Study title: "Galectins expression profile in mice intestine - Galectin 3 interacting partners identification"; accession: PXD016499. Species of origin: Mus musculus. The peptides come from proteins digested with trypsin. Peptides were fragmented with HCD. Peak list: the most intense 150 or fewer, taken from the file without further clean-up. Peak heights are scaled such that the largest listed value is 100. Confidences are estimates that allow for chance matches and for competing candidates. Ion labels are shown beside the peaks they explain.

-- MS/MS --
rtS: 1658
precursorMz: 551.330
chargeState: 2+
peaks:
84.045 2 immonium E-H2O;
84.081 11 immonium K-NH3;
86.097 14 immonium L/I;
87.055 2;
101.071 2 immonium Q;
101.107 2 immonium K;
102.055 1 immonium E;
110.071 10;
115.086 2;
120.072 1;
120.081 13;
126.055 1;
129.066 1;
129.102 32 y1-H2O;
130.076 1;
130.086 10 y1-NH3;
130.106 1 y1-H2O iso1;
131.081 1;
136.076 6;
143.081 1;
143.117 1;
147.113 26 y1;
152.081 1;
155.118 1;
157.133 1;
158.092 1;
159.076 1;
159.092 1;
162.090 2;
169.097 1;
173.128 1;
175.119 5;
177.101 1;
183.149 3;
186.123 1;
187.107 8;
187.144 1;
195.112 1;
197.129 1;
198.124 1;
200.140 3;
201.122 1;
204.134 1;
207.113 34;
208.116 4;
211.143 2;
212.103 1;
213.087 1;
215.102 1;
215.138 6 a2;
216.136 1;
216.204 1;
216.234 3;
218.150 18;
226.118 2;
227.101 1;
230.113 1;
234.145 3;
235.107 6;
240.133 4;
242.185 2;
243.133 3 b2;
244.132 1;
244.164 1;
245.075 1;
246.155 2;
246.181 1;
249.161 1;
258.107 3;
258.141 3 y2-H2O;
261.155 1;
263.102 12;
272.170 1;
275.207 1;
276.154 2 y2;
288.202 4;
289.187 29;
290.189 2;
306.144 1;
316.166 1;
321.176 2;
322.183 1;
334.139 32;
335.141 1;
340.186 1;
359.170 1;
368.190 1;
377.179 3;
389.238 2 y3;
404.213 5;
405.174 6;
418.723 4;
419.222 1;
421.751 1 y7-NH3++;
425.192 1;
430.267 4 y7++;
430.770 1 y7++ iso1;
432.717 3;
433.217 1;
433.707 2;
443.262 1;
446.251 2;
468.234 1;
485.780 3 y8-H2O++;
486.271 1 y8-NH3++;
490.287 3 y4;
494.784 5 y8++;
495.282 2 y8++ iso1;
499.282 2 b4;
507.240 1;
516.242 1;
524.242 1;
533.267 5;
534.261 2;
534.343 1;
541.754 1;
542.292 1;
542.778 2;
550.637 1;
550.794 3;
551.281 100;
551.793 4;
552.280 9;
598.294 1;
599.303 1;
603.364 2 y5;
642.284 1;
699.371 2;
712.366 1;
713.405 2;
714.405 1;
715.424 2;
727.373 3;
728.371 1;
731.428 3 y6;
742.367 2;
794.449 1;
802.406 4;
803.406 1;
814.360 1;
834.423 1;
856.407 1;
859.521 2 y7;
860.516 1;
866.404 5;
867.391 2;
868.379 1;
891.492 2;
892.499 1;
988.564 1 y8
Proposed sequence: IEKQITLEK
Chance of being right: 85%
Other possibilities: IEKQLTLEK (confidence 15%)
Modified residues: none
Theoretical neutral mass: 1100.6441 Da
Share of listed intensity explained: 24%
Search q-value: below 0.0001
Residues whose order the peaks leave open: none